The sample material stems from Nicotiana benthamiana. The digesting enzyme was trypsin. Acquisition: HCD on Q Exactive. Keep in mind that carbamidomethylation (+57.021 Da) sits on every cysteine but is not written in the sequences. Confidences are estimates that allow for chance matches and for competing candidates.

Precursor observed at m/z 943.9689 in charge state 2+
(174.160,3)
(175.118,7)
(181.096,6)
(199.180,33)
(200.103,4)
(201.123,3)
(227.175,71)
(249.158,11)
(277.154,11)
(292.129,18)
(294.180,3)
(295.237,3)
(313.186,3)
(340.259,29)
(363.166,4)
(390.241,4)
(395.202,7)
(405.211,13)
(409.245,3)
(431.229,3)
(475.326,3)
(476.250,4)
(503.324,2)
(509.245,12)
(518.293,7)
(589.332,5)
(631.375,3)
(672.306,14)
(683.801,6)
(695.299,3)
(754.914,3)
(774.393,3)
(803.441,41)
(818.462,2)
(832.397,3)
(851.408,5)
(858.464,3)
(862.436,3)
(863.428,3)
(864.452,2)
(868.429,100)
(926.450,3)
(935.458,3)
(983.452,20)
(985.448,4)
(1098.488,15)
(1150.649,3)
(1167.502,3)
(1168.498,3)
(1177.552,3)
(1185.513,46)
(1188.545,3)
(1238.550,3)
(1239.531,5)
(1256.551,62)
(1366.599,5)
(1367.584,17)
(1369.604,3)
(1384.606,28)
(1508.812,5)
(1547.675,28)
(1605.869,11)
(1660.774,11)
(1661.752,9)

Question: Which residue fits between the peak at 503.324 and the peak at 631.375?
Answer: Gap of 128.051 observed, consistent with residue mass 128.059 for glutamine (Q).

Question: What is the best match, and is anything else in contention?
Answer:
1. ILLYQASDDPVYNGYR (99%)

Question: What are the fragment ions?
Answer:
175.118 → y(1)+ +R
395.202 → y(3)+ +GY
509.245 → y(4)+ +N
672.306 → y(5)+ +Y
868.429 → y(7)+ +PV
983.452 → y(8)+ +D
1098.488 → y(9)+ +D
1185.513 → y(10)+ +S
1256.551 → y(11)+ +A
1384.606 → y(12)+ +Q
1547.675 → y(13)+ +Y
1660.774 → y(14)+ +L
227.175 → b(2)+ +IL
340.259 → b(3)+ +L
503.324 → b(4)+ +Y
631.375 → b(5)+ +Q
851.408 → y(7)-NH3+
1167.502 → y(10)-H2O+
1168.498 → y(10)-NH3+
1238.550 → y(11)-H2O+
1239.531 → y(11)-NH3+
1366.599 → y(12)-H2O+
1367.584 → y(12)-NH3+
683.801 → y(12)-H2O++
199.180 → a(2)+
475.326 → a(4)+
935.458 → precursor-NH3++
200.103 → QA internal
249.158 → LY-CO internal
277.154 → LY internal
292.129 → YQ internal
363.166 → YQA internal
390.241 → LLY internal
405.211 → LYQ internal
476.250 → LYQA internal
518.293 → LLYQ internal